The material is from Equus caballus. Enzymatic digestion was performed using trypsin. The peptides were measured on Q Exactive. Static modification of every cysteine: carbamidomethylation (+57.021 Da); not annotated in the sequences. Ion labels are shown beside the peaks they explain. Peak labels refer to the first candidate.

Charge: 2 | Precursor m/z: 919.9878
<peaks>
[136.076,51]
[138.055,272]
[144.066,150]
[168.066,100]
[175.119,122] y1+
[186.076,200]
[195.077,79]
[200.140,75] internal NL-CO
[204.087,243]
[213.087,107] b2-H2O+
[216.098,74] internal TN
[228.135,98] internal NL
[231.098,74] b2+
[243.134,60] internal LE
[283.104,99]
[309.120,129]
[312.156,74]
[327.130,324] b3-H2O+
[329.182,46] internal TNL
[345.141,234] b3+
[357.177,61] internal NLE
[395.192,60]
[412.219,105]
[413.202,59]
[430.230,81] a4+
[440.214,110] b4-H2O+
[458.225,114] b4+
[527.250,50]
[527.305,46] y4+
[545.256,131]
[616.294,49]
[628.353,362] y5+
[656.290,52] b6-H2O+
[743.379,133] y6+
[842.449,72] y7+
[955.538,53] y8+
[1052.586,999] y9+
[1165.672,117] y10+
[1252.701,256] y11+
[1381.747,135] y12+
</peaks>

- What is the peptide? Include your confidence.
  ETNLESLPLVDTHSKR [0.99]

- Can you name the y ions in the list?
  y1, y4, y5, y6, y7, y8, y9, y10, y11 and y12.

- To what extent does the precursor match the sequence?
  Compared with the calculated m/z (919.9840), the error amounts to +4.2 ppm.

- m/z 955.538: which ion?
  Ion: y8+. m/z: 955.538. Corresponds to the last 8 residues (LVDTHSKR), charge 1+.

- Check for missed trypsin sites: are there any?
  Missed cleavage count: 1; located after K15.